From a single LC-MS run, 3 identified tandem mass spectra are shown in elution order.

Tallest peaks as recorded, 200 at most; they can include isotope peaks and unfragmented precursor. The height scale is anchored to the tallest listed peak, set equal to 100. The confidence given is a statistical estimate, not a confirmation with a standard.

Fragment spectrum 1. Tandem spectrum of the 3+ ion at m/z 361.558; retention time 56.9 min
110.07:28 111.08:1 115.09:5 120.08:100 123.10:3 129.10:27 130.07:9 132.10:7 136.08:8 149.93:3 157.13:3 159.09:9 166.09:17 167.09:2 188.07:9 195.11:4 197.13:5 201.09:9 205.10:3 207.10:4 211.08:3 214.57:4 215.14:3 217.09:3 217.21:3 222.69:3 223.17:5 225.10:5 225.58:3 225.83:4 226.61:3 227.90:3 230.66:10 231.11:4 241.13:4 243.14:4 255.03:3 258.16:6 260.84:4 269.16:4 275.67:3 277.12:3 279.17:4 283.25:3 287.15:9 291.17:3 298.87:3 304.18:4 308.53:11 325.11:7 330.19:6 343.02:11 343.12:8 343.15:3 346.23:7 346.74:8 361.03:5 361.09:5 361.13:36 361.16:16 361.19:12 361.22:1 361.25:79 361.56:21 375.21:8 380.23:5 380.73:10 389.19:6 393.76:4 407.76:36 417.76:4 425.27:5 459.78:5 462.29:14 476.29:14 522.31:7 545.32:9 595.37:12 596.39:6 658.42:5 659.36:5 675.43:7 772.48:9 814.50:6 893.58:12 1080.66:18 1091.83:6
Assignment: FRALGLRHL
Certainty: confident
Theoretical neutral mass: 1081.6509 Da | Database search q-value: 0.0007 | Organism: Homo sapiens
Fragment annotation: H immonium 110.07 | F immonium 120.08 | y1 132.10 | y2 269.16 | b2-17 287.15 | b2 304.18 | precursor(3+) 361.56 | b3 375.21 | b7(2+) 407.76 | y3 425.27 | y8-17(2+) 459.78 | b8(2+) 476.29 | b5 545.32 | y5 595.37 | b6 658.42 | b7 814.50

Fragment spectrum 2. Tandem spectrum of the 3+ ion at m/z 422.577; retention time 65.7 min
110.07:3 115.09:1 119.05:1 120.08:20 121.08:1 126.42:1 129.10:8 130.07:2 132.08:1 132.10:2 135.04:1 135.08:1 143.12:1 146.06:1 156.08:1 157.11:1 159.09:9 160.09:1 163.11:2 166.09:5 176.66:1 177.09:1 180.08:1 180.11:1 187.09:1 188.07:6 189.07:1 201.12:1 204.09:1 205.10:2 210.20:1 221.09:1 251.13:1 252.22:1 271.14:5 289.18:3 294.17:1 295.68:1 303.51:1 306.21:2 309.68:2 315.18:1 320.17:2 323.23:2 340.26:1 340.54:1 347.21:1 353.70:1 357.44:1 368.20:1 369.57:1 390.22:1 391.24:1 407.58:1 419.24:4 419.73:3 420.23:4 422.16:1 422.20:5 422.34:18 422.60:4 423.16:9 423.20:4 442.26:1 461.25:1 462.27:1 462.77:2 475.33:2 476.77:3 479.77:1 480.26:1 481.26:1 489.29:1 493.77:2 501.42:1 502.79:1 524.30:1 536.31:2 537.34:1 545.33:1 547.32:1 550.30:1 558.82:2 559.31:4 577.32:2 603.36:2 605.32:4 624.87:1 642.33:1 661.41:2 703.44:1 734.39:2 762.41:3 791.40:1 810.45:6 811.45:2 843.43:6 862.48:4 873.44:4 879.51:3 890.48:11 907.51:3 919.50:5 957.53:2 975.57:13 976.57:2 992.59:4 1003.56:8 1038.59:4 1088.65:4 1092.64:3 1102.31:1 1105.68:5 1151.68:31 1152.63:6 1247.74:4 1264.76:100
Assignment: RYVWWKKSL
Certainty: probable
Theoretical neutral mass: 1264.7081 Da | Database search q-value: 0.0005 | Organism: Homo sapiens
Fragment annotation: y1 132.10 | W immonium 159.09 | W immonium 13C 160.09 | y2-18 201.12 | b2 320.17 | a3 391.24 | b3 419.24 | y4 475.33 | b7(2+) 524.30 | b8-17(2+) 559.31 | b4 605.32 | y5 661.41 | b5 791.40 | b6 919.50

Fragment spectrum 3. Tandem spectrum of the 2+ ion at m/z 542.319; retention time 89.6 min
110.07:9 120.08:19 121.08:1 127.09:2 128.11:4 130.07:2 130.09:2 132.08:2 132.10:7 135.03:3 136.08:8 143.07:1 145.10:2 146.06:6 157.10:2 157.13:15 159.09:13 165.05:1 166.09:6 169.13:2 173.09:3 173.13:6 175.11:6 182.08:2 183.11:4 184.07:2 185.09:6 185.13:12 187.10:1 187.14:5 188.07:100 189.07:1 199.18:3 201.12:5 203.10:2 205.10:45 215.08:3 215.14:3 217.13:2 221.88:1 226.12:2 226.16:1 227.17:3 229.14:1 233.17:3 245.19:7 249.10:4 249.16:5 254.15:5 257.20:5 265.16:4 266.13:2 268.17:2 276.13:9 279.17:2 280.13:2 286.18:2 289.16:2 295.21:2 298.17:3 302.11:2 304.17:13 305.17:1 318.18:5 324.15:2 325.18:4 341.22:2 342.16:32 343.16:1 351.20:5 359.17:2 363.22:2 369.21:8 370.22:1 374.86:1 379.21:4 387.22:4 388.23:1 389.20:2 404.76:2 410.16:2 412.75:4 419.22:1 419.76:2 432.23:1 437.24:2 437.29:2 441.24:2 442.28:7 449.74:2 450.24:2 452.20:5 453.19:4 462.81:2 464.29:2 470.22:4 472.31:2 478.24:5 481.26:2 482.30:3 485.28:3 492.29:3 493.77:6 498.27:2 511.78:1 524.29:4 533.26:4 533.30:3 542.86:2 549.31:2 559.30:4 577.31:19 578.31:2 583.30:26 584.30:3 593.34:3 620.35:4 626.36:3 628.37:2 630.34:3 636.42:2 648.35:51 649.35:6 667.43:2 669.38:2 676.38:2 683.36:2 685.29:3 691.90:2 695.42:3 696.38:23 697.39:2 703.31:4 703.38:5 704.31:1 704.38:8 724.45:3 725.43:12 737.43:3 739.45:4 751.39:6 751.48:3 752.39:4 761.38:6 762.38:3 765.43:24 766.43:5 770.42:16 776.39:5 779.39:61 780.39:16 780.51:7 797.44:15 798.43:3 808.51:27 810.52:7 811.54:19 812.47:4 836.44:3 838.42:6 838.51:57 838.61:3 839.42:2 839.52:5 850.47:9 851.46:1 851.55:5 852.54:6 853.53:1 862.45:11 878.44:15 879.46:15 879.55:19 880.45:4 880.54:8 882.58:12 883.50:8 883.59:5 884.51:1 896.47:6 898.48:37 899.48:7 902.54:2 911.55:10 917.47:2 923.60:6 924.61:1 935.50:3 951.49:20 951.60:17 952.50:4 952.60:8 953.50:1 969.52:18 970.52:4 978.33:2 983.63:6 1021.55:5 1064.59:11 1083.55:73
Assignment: ATVGRPLIAW
Certainty: probable
Theoretical neutral mass: 1082.6237 Da | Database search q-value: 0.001 | Organism: Homo sapiens
Fragment annotation: a2 145.10 | W immonium 159.09 | b2 173.09 | y1 205.10 | b3-18 254.15 | y2 276.13 | b8(2+) 404.76 | b5 485.28 | a7 667.43 | b7 695.42 | a8 780.51 | b8 808.51 | y7 812.47 | a9 851.55 | b9 879.55 | y8 911.55
Looks chimeric with: LATTILQHW/2 at m/z 541.80, with b2 185.13 | b3 286.18 | y2 342.16 | b4 387.22 | y3 470.22 | y4 583.30 | y5 696.38 | y7 898.48 | y8 969.52

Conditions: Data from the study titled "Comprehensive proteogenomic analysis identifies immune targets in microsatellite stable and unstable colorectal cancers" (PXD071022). The specimen is from Homo sapiens. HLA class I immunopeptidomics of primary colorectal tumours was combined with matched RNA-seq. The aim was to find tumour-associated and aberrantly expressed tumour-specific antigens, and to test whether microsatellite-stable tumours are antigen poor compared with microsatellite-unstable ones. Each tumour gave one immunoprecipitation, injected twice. Conditions of this sample: material: primary tumor tissue (colon); clinical group: colorectal adenocarcinoma; extract: HLA class I peptides (W6/32 immunoprecipitation). The spectra come from peptides that were not subjected to protease digestion. Mass spectrometer used: Orbitrap Ascend.